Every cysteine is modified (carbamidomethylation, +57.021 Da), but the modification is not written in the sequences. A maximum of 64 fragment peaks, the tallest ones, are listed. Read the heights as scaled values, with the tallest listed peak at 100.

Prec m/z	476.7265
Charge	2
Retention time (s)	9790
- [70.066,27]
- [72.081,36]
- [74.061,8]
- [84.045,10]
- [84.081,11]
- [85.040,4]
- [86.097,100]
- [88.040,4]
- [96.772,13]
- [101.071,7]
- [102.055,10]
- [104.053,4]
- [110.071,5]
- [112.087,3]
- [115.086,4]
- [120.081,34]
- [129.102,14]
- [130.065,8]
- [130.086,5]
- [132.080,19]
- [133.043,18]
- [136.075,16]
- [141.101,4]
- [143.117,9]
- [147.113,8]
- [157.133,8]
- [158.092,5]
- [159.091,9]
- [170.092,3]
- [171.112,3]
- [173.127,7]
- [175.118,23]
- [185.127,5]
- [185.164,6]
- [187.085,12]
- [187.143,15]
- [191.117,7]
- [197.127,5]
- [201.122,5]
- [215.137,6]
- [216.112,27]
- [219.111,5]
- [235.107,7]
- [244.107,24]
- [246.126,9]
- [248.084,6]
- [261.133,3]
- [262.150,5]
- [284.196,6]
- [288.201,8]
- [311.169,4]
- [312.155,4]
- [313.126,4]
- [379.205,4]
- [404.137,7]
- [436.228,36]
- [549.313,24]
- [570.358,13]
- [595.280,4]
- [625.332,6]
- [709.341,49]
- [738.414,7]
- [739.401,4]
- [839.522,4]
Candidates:
1. GWCLGGFR, probability 99%
Mods: only the fixed ones
Elemental formula: C43H61N13O10S
Precursor error: -0.1 ppm
Intensity explained: 49%
Backbone bonds with an ion: 5 of 7
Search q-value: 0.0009
Stretches of unproven order: G1-W2, G6-F7
Matched peaks:
175.118  y1 +R
379.205  y3 +GF
436.228  y4 +G
549.313  y5 +L
709.341  y6 +C
244.107  b2 +GW
404.137  b3 +C
158.092  y1-NH3
216.112  a2
143.117  internal LG-CO
171.112  internal LG
86.097  immonium L/I
112.087  immonium R-NH3
120.081  immonium F
133.043  immonium C(cam)
159.091  immonium W

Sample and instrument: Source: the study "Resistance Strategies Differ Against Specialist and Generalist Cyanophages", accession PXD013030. Experimental condition: organism: Synechococcus; treatment: cyanophage infection. The enzyme used for digestion was trypsin. MS/MS on Q Exactive, fragmentation by HCD.